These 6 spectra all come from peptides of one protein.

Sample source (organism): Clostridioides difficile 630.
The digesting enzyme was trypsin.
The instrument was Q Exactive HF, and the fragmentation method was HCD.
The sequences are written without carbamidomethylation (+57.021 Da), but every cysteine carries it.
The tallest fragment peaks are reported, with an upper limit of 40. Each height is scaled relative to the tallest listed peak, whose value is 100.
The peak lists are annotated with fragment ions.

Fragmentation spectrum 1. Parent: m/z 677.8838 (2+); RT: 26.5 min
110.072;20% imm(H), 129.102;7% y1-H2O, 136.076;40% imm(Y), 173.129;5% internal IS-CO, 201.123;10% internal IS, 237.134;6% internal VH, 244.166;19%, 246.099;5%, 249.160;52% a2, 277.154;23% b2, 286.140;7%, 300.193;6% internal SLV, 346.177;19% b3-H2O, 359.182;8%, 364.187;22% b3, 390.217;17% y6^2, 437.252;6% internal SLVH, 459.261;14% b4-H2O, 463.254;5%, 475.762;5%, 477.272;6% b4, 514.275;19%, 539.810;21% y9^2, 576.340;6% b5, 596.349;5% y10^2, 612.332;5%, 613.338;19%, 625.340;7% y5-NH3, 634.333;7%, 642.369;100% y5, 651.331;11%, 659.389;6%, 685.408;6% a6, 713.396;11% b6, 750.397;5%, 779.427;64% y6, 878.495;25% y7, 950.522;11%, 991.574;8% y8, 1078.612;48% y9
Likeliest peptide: YISLVHPQNRK
Conf.: secure
Alternatives: none

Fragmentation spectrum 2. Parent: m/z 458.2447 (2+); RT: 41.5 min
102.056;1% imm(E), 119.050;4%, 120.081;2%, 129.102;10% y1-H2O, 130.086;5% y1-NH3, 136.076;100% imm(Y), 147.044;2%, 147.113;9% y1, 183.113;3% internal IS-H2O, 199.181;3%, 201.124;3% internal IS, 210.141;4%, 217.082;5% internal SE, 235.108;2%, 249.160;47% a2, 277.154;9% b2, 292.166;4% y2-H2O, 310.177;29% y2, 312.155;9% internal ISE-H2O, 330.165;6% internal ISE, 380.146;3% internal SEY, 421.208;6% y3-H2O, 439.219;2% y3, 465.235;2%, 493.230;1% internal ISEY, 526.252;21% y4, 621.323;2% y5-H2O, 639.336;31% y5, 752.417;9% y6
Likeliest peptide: YLISEYK
Conf.: secure
Alternatives: none

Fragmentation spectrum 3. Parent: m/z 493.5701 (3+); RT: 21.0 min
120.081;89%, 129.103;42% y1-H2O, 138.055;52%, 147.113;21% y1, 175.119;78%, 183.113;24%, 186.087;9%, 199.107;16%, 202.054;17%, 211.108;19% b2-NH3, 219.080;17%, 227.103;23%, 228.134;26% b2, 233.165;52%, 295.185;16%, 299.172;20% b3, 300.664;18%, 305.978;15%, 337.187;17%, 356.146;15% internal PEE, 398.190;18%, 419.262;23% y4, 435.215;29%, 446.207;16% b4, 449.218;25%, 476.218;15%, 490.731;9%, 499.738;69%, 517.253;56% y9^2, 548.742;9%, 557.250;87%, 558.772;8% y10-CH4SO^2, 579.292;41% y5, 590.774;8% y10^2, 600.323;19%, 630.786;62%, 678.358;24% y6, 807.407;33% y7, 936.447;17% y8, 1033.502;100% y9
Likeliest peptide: LNAM[+15.9949]PEEVCSGKK
Conf.: secure
Alternatives: none

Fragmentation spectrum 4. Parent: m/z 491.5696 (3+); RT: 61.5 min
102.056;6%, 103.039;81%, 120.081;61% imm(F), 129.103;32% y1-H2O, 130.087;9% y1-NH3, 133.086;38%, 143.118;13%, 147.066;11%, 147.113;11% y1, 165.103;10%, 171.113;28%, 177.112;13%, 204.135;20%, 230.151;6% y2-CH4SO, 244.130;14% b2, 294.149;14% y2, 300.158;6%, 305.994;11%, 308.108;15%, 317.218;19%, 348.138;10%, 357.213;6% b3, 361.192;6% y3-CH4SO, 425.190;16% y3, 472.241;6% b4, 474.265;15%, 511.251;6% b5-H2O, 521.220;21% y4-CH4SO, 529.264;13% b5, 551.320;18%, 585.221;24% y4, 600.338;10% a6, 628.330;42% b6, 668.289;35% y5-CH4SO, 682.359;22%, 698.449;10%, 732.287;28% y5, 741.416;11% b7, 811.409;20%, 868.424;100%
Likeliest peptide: KDIDGVIFCMM[+15.9949]K
Conf.: probable
Alternatives: none

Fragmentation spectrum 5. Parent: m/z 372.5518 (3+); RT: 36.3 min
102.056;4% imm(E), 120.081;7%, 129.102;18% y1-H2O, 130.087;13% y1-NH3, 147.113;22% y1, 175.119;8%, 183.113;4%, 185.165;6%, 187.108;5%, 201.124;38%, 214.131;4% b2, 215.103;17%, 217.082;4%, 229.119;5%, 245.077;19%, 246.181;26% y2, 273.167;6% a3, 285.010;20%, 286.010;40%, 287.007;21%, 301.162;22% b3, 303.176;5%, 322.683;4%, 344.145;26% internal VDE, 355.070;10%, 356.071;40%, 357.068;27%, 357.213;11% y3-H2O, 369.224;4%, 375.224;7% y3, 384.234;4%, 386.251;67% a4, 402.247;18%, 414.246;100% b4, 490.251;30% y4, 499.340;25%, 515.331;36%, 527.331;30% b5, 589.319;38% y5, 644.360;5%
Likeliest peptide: RGSLIVDEVK
Conf.: secure
Alternatives: none

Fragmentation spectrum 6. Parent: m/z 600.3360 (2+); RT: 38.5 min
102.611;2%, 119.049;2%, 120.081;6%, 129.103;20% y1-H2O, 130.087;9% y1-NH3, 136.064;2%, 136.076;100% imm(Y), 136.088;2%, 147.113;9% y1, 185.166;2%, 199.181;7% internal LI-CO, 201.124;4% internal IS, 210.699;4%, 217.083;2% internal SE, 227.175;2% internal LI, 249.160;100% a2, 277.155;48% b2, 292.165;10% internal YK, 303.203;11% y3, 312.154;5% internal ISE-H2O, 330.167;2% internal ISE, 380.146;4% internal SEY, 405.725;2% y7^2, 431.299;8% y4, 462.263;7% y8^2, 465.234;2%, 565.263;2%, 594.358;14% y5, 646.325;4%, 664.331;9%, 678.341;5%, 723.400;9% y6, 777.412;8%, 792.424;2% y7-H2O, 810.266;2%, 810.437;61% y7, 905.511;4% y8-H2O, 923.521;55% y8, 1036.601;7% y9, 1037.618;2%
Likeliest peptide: YLISEYKGVK
Conf.: secure
Alternatives: none

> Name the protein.
(R)-2-hydroxyisocaproyl-CoA dehydratase beta subunit (hadC, Q5U923).

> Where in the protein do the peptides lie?
YISLVHPQNRK (118-128), YLISEYK (135-141), YLISEYKGVK (135-144), LNAMPEEVCSGKK (219-231), RGSLIVDEVK (301-310), KDIDGVIFCMMK (312-323).

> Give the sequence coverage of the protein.
They account for 56 of the protein's 375 residues (15%).